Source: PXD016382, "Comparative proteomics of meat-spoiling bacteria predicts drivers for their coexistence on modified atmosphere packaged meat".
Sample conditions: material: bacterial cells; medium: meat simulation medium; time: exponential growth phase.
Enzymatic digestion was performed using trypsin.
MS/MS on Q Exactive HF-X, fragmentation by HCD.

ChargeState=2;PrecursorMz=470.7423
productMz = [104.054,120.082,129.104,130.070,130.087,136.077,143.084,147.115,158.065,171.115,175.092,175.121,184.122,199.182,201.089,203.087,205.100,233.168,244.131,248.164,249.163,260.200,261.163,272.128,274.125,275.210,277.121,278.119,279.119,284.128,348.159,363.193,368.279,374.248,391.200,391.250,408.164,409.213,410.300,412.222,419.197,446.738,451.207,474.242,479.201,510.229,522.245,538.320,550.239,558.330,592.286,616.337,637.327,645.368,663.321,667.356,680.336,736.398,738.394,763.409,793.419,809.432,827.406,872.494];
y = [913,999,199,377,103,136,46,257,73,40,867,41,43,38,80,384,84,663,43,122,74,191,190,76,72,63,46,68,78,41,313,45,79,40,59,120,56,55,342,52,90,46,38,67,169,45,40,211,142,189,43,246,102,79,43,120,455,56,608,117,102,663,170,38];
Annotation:
mz,ion
104.05,imm. M
120.08,imm. F
129.10,y1-18
130.09,y1-17
143.08,int. AA
147.12,y1
175.09,a2
201.09,int. AE
203.09,b2
260.20,y2
272.13,int. AAE
274.13,b3
277.12,int. EF
279.12,int. FM
348.16,int. AEF
408.16,int. EFM
419.20,int. AAEF
479.20,int. AEFM
522.25,a5
550.24,b5
667.36,y5
738.39,y6
809.43,y7
Possible sequences:
* MAAEFMIK (prob. 0.99)
Error: +15.1 ppm
Intensity explained: 57%
Backbone bonds with an ion: 6 of 7
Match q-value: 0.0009
Probable co-eluting peptide: LFGLM(ox)DTK, 2+, precursor 470.75. Ions: y2 248.16, b2 261.16, y3 363.19, y4 510.23, y6 680.34, y7 827.41